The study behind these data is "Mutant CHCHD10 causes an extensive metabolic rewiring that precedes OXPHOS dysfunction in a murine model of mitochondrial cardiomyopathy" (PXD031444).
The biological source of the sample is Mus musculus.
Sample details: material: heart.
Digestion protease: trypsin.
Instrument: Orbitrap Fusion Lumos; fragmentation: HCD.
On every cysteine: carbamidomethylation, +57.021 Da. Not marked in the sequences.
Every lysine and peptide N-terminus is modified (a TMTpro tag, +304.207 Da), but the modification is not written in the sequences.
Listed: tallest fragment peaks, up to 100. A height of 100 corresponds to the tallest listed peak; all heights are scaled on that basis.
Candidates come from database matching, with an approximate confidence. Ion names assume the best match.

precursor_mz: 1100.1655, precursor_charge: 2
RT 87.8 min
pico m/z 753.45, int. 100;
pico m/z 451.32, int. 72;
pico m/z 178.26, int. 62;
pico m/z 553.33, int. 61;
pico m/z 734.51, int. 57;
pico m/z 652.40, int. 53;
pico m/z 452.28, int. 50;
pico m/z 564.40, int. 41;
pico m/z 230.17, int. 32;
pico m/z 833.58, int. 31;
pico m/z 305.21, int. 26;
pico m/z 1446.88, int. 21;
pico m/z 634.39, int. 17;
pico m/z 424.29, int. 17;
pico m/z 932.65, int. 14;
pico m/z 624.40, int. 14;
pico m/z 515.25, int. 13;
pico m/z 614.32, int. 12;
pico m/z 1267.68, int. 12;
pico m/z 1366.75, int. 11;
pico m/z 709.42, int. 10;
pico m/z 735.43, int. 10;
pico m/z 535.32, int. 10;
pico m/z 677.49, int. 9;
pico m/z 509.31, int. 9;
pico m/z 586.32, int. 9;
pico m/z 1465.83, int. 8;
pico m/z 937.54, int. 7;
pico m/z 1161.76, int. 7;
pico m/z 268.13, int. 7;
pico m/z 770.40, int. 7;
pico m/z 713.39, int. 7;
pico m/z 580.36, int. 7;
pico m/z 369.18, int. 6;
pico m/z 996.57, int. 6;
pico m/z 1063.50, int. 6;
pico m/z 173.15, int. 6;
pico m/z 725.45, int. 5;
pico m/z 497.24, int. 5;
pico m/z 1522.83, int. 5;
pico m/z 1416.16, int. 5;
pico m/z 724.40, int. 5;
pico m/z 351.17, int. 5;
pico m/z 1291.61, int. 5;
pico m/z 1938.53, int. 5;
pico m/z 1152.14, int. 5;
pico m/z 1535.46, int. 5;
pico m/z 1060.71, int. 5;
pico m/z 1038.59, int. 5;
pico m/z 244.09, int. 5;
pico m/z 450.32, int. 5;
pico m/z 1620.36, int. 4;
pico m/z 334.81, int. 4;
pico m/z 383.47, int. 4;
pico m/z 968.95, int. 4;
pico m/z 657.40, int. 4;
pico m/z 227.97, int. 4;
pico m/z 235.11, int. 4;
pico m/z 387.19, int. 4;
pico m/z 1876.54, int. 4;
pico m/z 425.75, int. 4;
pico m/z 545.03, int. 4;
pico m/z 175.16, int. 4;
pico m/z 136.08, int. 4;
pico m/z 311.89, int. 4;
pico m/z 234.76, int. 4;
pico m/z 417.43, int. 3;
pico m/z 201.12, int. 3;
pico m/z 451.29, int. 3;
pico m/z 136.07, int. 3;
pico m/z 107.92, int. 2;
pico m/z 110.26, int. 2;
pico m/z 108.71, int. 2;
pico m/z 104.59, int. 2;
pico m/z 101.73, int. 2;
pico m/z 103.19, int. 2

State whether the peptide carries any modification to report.
Negative.

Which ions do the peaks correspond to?
| m/z | ion |
|---|---|
| 451.32 | y1 |
| 564.40 | y2 |
| 677.49 | y3 |
| 734.51 | y4 |
| 833.58 | y5 |
| 932.65 | y6 |
| 1060.71 | y7 |
| 1161.76 | y8 |
| 1446.88 | y11 |
| 452.28 | b1 |
| 553.33 | b2 |
| 652.40 | b3 |
| 753.45 | b4 |
| 1038.59 | b7 |
| 1267.68 | b9 |
| 1366.75 | b10 |
| 1465.83 | b11 |
| 535.32 | b2-H2O |
| 634.39 | b3-H2O |
| 735.43 | b4-H2O |
| 424.29 | a1 |
| 624.40 | a3 |
| 725.45 | a4 |
| 201.12 | internal TV |
| 387.19 | internal TPST |
| 515.25 | internal PSTTQ |
| 614.32 | internal PSTTQV |
| 305.21 | cleaved tag |

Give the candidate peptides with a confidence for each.
FTVTPSTTQVVGILK, confident, 99%